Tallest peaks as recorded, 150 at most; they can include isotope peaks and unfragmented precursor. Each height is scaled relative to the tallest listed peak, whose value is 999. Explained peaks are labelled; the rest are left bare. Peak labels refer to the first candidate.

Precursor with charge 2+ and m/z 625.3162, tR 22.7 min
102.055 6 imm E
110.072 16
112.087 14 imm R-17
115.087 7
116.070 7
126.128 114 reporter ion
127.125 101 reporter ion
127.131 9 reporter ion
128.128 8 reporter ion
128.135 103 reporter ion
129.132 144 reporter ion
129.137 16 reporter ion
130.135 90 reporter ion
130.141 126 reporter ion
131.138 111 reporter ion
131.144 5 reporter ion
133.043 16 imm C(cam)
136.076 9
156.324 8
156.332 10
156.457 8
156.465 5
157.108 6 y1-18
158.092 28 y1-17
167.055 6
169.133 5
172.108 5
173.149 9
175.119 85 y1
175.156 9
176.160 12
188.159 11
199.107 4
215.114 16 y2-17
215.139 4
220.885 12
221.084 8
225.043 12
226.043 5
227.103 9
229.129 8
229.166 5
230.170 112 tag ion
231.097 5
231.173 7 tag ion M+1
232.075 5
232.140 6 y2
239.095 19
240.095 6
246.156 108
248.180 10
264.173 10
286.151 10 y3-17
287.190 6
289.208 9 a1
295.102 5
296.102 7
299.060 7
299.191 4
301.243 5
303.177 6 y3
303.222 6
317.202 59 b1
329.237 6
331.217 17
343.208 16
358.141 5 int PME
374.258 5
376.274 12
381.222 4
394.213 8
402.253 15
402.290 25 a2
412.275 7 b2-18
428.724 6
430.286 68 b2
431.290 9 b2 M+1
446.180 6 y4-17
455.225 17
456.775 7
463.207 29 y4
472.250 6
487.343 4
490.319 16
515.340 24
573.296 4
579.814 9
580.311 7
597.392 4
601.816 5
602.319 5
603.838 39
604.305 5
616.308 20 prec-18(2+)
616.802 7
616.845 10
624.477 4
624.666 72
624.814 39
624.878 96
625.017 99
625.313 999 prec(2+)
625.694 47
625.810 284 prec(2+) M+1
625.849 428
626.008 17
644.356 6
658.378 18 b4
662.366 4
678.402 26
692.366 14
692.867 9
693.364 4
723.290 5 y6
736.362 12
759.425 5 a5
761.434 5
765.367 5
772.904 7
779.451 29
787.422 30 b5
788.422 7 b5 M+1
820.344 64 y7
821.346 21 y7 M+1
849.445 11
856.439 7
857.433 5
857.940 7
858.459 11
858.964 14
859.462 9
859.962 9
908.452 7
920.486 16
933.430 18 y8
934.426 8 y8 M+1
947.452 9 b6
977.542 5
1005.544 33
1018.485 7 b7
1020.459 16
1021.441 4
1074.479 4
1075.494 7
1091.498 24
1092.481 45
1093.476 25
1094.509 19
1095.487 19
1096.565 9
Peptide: (tmt)-SLPMEC(cam)AGR, 99%
Monoisotopic mass: 1248.6158 Da
Matched intensity: 60%
Bonds covered: 8 of 8
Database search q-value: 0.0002
Protein: Malto-oligosyltrehalose trehalohydrolase (treZ, A0A6P1ZES5)
Protein positions: 39-47
Organism: Oceanidesulfovibrio marinus
Precursor neutral mass: 1248.618 Da

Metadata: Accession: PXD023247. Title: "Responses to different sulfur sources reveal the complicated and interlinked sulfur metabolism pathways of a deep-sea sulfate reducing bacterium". organism=Oceanidesulfovibrio marinus. Experimental condition: run type: fraction series; strain: CS1; material: cells. The peptides result from digestion with trypsin. How were the spectra acquired? On Q Exactive Plus, using HCD.